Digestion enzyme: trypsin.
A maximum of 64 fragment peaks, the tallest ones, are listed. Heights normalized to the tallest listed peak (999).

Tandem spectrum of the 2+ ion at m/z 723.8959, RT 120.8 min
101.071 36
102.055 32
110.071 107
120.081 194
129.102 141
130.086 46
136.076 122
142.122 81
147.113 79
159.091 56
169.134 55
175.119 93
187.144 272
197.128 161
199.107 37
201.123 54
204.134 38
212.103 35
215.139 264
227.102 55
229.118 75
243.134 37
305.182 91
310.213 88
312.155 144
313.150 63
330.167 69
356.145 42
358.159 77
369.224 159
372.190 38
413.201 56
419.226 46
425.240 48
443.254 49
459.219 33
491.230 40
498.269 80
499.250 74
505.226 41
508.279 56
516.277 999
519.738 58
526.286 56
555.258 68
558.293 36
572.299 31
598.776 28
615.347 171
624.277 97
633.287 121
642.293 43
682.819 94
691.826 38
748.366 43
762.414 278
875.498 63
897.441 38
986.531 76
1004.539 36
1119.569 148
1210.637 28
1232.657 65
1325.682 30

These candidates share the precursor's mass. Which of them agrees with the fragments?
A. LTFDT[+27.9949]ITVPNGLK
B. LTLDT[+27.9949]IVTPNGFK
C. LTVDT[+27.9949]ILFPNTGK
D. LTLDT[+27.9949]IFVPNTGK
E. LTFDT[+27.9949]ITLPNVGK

D, LTLDT[+27.9949]IFVPNTGK. b and y ions matched: 3 for A, 9 for B, 7 for C, 13 for D and 4 for E.

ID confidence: high, 90%
Peaks accounted for: 120.081 [imm(F)], 129.102 [y_1-H2O+], 130.086 [y_1-NH3+], 147.113 [y_1+], 187.144 [a_2+], 197.128 [b_2-H2O+], 201.123 [internal LD-CO], 204.134 [y_2+], 212.103 [internal PN], 215.139 [b_2+], 229.118 [internal LD], 243.134 [internal T[+27.9949]I], 305.182 [y_3+], 310.213 [b_3-H2O+], 312.155 [internal TLD-H2O], 313.150 [internal PNT], 330.167 [internal TLD], 358.159 [internal LDT[+27.9949]], 419.226 [y_4+], 425.240 [b_4-H2O+], 443.254 [b_4+], 498.269 [y_5-H2O+], 499.250 [y_5-NH3+], 505.226 [internal DT[+27.9949]IF], 516.277 [y_5+], 615.347 [y_6+], 762.414 [y_7+], 875.498 [y_8+], 986.531 [y_9-H2O+], 1004.539 [y_9+], 1119.569 [y_10+], 1232.657 [y_11+]